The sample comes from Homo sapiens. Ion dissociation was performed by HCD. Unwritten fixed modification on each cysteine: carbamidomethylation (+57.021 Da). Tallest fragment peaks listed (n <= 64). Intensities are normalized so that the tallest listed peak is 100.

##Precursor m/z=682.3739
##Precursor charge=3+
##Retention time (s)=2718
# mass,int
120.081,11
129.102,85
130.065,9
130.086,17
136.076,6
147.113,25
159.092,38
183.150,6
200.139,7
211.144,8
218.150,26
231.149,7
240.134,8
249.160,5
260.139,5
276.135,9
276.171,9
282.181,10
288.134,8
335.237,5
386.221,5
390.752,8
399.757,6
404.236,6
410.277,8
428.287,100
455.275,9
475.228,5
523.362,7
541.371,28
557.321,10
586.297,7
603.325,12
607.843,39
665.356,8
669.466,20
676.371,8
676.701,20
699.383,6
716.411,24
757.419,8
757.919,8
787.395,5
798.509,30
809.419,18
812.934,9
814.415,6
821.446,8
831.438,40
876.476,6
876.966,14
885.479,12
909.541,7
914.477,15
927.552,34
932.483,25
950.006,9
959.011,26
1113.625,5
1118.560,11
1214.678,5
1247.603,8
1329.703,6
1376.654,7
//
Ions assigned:
| m/z | ion |
|---|---|
| 147.11 | y1 +K |
| 218.15 | y2 +A |
| 428.29 | y4 +PL |
| 541.37 | y5 +I |
| 669.47 | y6 +K |
| 335.24 | y6++ |
| 798.51 | y7 +E |
| 399.76 | y7++ |
| 927.55 | y8 +E |
| 1113.63 | y9 +W |
| 557.32 | y9++ |
| 1214.68 | y10 +T |
| 607.84 | y10++ |
| 1329.70 | y11 +D |
| 665.36 | y11++ |
| 757.42 | y13++ +AI |
| 821.45 | y14++ +Q |
| 885.48 | y15++ +Q |
| 959.01 | y16++ +F |
| 276.17 | b2 +KF |
| 603.33 | b5 +QQA |
| 716.41 | b6 +I |
| 831.44 | b7 +D |
| 932.48 | b8 +T |
| 1118.56 | b9 +W |
| 1247.60 | b10 +E |
| 1376.65 | b11 +E |
| 809.42 | b13++ +KI |
| 950.01 | b16++ +PLA |
| 129.10 | y1-H2O |
| 130.09 | y1-NH3 |
| 200.14 | y2-H2O |
| 410.28 | y4-H2O |
| 390.75 | y7-H2O++ |
| 909.54 | y8-H2O |
| 455.28 | y8-H2O++ |
| 812.93 | y14-NH3++ |
| 876.48 | y15-H2O++ |
| 876.97 | y15-NH3++ |
| 386.22 | b3-H2O |
| 586.30 | b5-NH3 |
| 699.38 | b6-NH3 |
| 814.42 | b7-NH3 |
| 676.37 | precursor-H2O+++ |
| 676.70 | precursor-NH3+++ |
| 183.15 | internal IP-CO |
| 211.14 | internal IP |
| 260.14 | internal TW-CO |
| 276.14 | internal FQ |
| 282.18 | internal PLA |
| 288.13 | internal TW |
| 475.23 | internal FQQA |
| 120.08 | immonium F |
| 159.09 | immonium W |
| 757.92 | y13++ M+1 |
Rank 1: KFQQAIDTWEEKIPLAK
ID confidence: almost certain, 99%
Could also be: none
Elemental formula: C95H149N23O27; Bond coverage: 15 of 16; Order not shown by the fragments: P14-L15